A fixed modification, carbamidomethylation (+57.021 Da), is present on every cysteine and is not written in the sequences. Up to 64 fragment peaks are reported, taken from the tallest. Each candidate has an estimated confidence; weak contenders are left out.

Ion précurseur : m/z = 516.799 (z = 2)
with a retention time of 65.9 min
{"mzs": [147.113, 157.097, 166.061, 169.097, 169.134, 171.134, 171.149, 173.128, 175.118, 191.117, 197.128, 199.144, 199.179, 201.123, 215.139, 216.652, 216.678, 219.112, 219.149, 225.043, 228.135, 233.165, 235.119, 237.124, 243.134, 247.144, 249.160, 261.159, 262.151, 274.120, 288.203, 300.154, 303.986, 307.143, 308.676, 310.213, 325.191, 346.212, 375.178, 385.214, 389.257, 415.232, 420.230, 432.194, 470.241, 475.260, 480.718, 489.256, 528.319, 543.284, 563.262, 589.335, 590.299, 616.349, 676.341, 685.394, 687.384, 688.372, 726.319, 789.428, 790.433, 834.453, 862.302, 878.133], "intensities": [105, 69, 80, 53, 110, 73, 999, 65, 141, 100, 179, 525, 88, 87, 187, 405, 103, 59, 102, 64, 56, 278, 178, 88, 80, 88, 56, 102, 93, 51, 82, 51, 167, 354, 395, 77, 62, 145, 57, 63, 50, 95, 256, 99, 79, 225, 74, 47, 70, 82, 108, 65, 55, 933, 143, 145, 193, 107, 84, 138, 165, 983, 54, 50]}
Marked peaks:
147.113 → y1 +K
307.143 → y2 +C
420.230 → y3 +I
616.349 → y5 +PV
308.676 → y5++
687.384 → y6 +A
834.453 → y7 +F
199.144 → b2 +VV
346.212 → b3 +F
171.149 → a2
169.097 → AP internal
169.134 → PV-CO internal
191.117 → FA-CO internal
197.128 → PV internal
219.112 → FA internal
219.149 → VF-CO internal
247.144 → VF internal
274.120 → IC internal
310.213 → PVI internal
415.232 → VFAP internal
470.241 → PVIC internal
Shortlist:
#1 VVFAPVICK 0.99
Modified residues: only the fixed ones
Calculated monoisotopic mass: 1031.5838 Da
Share of listed intensity explained: 56%
Backbone bonds with an ion: 6 of 8
Organism: Bos taurus

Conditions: Sample: Bos taurus. Recorded for this sample: material: testes parenchyma. Protein cleavage by trypsin. Fragmentation was carried out by HCD, with Q Exactive as the instrument.